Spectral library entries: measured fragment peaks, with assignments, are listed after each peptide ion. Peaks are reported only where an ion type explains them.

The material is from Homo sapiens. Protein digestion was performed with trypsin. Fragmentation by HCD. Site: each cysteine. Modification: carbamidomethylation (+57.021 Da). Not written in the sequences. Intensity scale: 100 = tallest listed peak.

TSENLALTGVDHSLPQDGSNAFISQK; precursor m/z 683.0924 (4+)
pk 102.055 13 "immonium E"
pk 120.081 50 "immonium F"
pk 129.103 13 "y(1)-18"
pk 130.086 15 "y(1)-17"
pk 145.061 17 "int. GS"
pk 147.113 25 "y(1)"
pk 157.134 14 "int. LA-28"
pk 161.092 41 "a(2)"
pk 171.076 20 "b(2)-18"
pk 185.128 18 "int. LA"
pk 189.087 45 "b(2)"
pk 216.098 15 "int. SQ"
pk 226.119 36 "int. PQ"
pk 228.134 18 "int. NL"
pk 275.171 14 "y(2)"
pk 300.119 17 "b(3)-18"
pk 341.145 44 "int. PQD"
pk 362.203 83 "y(3)"
pk 432.172 21 "b(4)"
pk 475.288 70 "y(4)"
pk 545.257 39 "b(5)"
pk 616.295 20 "b(6)"
pk 622.356 100 "y(5)"
pk 693.393 58 "y(6)"
pk 807.436 48 "y(7)"
pk 876.457 14 "y(8)-18"
pk 894.468 37 "y(8)"
pk 951.491 27 "y(9)"
pk 1049.491 12 "y(10)-17"
pk 1066.516 30 "y(10)"
pk 1438.716 15 "b(14)"
pk 1439.722 16 "b(14) isotope"
Estimated confidence: 99%

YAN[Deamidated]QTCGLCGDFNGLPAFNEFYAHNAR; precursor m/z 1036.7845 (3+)
pk 235.108 9 "b(2)"
pk 244.093 6 "int. N[Deamidated]Q"
pk 350.135 6 "b(3)"
pk 360.199 7 "y(3)"
pk 478.191 4 "b(4)"
pk 497.260 11 "y(4)"
pk 559.252 6 "int. PAFNE"
pk 568.297 12 "y(5)"
pk 579.242 5 "b(5)"
pk 634.795 6 "y(10)^2"
pk 710.328 6 "y(12)-17^2"
pk 718.840 44 "y(12)^2"
pk 731.359 13 "y(6)"
pk 878.428 14 "y(7)"
pk 891.362 4 "b(8)-18"
pk 909.376 5 "b(8)"
pk 1007.475 9 "y(8)"
pk 1020.482 4 "y(18)^2"
pk 1100.487 5 "y(19)^2"
pk 1121.516 17 "y(9)"
pk 1185.532 5 "y(21)^2"
pk 1265.563 5 "y(22)^2"
pk 1268.584 12 "y(10)"
pk 1316.088 3 "y(23)^2"
pk 1316.585 7 "y(23)^2 isotope"
pk 1339.624 8 "y(11)"
pk 1419.660 8 "y(12)-17"
pk 1436.675 100 "y(12)"
pk 1606.782 6 "y(14)"
Estimated confidence: 95%

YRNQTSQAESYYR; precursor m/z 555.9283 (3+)
pk 101.072 27 "immonium Q"
pk 102.056 14 "immonium E"
pk 136.077 54 "immonium Y"
pk 175.120 26 "y(1)"
pk 216.098 17 "int. SQ"
pk 338.183 18 "y(2)"
pk 366.676 26 "b(6)-18^2"
pk 431.202 9 "b(7)-17^2"
pk 434.211 14 "b(3)"
pk 501.249 27 "y(3)"
pk 562.275 21 "b(4)"
pk 588.280 100 "y(4)"
pk 663.322 29 "b(5)"
pk 699.317 9 "y(5)-18"
pk 717.322 83 "y(5)"
pk 732.344 16 "b(6)-18"
pk 750.354 26 "b(6)"
pk 788.362 87 "y(6)"
pk 878.409 16 "b(7)"
pk 899.396 17 "y(7)-17"
pk 916.411 32 "y(7)"
pk 1003.447 10 "y(8)"
Estimated confidence: 99%

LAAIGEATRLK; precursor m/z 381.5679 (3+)
pk 102.055 3 "immonium E"
pk 115.087 7 "int. AA-28"
pk 129.102 9 "y(1)-18"
pk 130.086 11 "y(1)-17"
pk 143.081 6 "int. AA"
pk 147.113 10 "y(1)"
pk 157.134 79 "a(2)"
pk 159.077 5 "int. GE-28"
pk 185.128 34 "b(2)"
pk 187.071 7 "int. GE"
pk 256.166 6 "b(3)"
pk 258.108 2 "int. GEA"
pk 260.196 5 "y(2)"
pk 387.727 16 "y(7)^2"
pk 444.270 15 "y(8)^2"
pk 479.790 10 "y(9)^2"
pk 517.347 13 "y(4)"
pk 588.382 35 "y(5)"
pk 717.423 8 "y(6)"
pk 756.433 7 "y(7)-18"
pk 757.421 10 "y(7)-17"
pk 774.446 100 "y(7)"
pk 887.526 9 "y(8)"
Estimated confidence: 99%